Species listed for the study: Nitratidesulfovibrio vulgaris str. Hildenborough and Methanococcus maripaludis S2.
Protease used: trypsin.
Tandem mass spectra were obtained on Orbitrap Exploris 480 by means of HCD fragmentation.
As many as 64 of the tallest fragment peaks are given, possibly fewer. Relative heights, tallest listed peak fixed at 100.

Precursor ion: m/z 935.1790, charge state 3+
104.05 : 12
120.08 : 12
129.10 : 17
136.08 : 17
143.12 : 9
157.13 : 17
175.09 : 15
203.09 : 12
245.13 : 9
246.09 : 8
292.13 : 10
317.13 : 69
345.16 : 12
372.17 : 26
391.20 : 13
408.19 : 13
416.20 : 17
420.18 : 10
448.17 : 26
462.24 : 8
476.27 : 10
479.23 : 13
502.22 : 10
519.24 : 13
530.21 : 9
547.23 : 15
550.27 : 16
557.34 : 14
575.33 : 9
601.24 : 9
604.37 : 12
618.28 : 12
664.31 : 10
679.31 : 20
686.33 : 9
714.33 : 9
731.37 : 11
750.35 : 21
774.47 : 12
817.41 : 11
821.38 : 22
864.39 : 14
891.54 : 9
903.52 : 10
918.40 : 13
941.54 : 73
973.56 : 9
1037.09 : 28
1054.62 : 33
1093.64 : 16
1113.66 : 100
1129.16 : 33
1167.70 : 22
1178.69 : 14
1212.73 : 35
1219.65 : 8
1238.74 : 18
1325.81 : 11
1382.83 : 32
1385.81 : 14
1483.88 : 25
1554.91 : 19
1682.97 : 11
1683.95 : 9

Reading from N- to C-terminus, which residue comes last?
Lysine [K].

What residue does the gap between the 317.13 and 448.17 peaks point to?
The gap is 131.04, which matches methionine (M), residue mass 131.04.

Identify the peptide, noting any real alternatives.
MANMVALGAYVQATGIVPLEAVKESLK, very strong, 99%

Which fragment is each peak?
y10 at 1113.66, b3 at 317.13, y11 at 1212.73, y22²⁺ at 1129.16, y13 at 1382.83, y20²⁺ at 1037.09, b4 at 448.17, y14 at 1483.88, y15 at 1554.91, y1-H2O at 129.10, imm. Y at 136.08, internal-ANMV at 416.20, y21²⁺ at 1093.64, a2 at 175.09, b5 at 547.23, y23²⁺ at 1178.69, y10²⁺ at 557.34, a5 at 519.24, internal-YVQ at 391.20, y5 at 604.37, b6 at 618.28, internal-NMV at 345.16, b2 at 203.09, imm. M at 104.05, y7 at 774.47, b7 at 731.37, y16 at 1682.97, y12 at 1325.81, y8 at 903.52, internal-GAY at 292.13, y4 at 476.27, a4 at 420.18, b6-NH3 at 601.24, b5-NH3 at 530.21, b7-NH3 at 714.33, internal-NM at 246.09, internal-AYVQ at 462.24
Probably co-isolated: GLEGEFALLPLEDGGLLK (2+, m/z 936.02): b8 at 817.41, y9 at 941.54, y10 at 1054.62, y11 at 1167.70, y12 at 1238.74, y13 at 1385.81